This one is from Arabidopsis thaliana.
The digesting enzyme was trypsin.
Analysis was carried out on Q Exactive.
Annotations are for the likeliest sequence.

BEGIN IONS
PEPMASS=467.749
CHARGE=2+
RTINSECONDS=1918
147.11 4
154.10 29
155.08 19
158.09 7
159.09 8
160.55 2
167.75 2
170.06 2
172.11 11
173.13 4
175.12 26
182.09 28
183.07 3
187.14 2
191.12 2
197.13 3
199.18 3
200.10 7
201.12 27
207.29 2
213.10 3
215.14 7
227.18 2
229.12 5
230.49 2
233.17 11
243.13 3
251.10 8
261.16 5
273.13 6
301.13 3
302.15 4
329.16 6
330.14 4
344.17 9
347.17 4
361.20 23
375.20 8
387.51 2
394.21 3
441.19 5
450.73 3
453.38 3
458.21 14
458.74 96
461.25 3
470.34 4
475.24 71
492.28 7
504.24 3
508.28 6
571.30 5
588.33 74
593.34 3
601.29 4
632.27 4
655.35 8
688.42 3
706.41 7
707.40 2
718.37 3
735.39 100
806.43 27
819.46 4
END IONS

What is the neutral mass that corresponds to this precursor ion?
933.483 Da, obtained as 2 × (m/z − 1.00728).

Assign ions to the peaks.
y1 (175.12), y2 (361.20), y3 (475.24), y4 (588.33), y5 (735.39), y6 (806.43), b2 (200.10), b3 (347.17), y1-17 (158.09), y2-17 (344.17), y3-17 (458.21), y4-17 (571.30), y5-17 (718.37), b2-18 (182.09), b3-18 (329.16), b3-17 (330.14), a2 (172.11), prec-18^2 (458.74), NW-28 internal (273.13), NW internal (301.13), FLN internal (375.20), Imm-W (159.09)

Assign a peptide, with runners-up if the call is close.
{"QAFLNWR": "99%"}

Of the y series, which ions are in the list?
y1, y2, y3, y4, y5 and y6.

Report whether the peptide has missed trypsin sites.
None were missed.

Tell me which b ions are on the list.
b2 and b3.

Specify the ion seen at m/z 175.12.
At m/z 175.12 the ion is y1, which denotes the last residue (R), charge 1+.